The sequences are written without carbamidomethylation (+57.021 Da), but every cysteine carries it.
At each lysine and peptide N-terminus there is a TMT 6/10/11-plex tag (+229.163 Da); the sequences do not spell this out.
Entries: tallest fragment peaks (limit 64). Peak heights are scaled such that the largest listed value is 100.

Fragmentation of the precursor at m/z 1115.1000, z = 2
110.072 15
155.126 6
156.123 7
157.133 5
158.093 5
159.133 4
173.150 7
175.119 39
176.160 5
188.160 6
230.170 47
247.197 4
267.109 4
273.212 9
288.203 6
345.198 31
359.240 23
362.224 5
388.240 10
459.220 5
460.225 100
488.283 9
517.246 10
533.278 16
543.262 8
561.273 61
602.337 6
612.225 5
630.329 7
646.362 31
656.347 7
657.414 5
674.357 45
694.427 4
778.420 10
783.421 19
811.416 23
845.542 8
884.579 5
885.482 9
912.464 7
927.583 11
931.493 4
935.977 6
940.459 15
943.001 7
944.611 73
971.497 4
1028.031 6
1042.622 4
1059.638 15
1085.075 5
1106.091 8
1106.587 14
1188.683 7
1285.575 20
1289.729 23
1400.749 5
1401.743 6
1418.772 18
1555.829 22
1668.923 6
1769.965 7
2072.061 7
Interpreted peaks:
m/z 175.119: y1+
m/z 288.203: y2+
m/z 359.240: y3+
m/z 488.283: y4+
m/z 845.542: y5+
m/z 944.611: y6+
m/z 1059.638: y7+
m/z 1188.683: y8+
m/z 1289.729: y9+
m/z 1418.772: y10+
m/z 1555.829: y11+
m/z 778.420: y11++
m/z 1668.923: y12+
m/z 1769.965: y13+
m/z 885.482: y13++
m/z 943.001: y14++
m/z 345.198: b1+
m/z 460.225: b2+
m/z 561.273: b3+
m/z 674.357: b4+
m/z 811.416: b5+
m/z 940.459: b6+
m/z 1285.575: b9+
m/z 935.977: b12++
m/z 971.497: b13++
m/z 1028.031: b14++
m/z 158.093: y1-NH3+
m/z 927.583: y6-NH3+
m/z 1400.749: y10-H2O+
m/z 1401.743: y10-NH3+
m/z 543.262: b3-H2O+
m/z 656.347: b4-H2O+
m/z 533.278: a3+
m/z 646.362: a4+
m/z 783.421: a5+
m/z 912.464: a6+
m/z 1106.091: parent-H2O++
m/z 1106.587: parent-NH3++
m/z 267.109: internal-HE
m/z 657.414: internal-VKEA
m/z 110.072: imm. H
m/z 230.170: whole tag
Proposed peptide: DDTLHETEDVKEAIR, 0.99
Modifications: only the fixed ones | Chemical formula: C89[13C]8H159N23[15N]2O34 | Calculated monoisotopic mass: 2228.1690 Da | Precursor error: +7.4 ppm | Share of listed intensity explained: 86% | Cleavages seen: 14 of 14 | From protein: Cytochrome b-c1 complex subunit 7 (Uqcrb, Q9D855) | Neutral mass: 2228.185 Da | Residues whose order the peaks leave open: none

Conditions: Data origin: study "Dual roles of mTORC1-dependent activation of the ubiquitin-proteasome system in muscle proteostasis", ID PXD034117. The sample analysed here came from Mus musculus. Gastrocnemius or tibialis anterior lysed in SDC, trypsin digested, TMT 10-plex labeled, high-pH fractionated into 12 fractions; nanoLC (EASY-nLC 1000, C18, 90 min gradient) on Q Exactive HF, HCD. Recorded for this sample: material: skeletal muscle. Proteins were subjected to digestion with trypsin. Data acquired on Q Exactive HF.